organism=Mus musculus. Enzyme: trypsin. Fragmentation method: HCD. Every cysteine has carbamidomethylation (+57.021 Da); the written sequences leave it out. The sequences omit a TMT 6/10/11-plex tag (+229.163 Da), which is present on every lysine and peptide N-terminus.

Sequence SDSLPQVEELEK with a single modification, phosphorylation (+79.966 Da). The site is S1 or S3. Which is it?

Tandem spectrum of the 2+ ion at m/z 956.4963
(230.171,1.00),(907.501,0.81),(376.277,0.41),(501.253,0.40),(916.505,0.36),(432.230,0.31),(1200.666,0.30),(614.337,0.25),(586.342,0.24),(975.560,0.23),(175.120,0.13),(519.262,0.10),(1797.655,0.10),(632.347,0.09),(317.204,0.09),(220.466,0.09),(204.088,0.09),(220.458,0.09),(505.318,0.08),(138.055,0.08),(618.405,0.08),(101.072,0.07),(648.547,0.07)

S3 carries the modification: SDS(ph)LPQVEELEK. ion(s): b1 at 317.204 and b2 at 432.230 | fits: S3 | does not fit: S1.

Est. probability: 99%
Labelled peaks: y1 376.277 | y2 505.318 | y3 618.405 | y6 975.560 | y8 1200.666 | b1 317.204 | b2 432.230 | b3-H3PO4 501.253 | b4-H3PO4 614.337 | precursor-H3PO4(2+) 907.501 | imm Q 101.072 | whole tag 230.171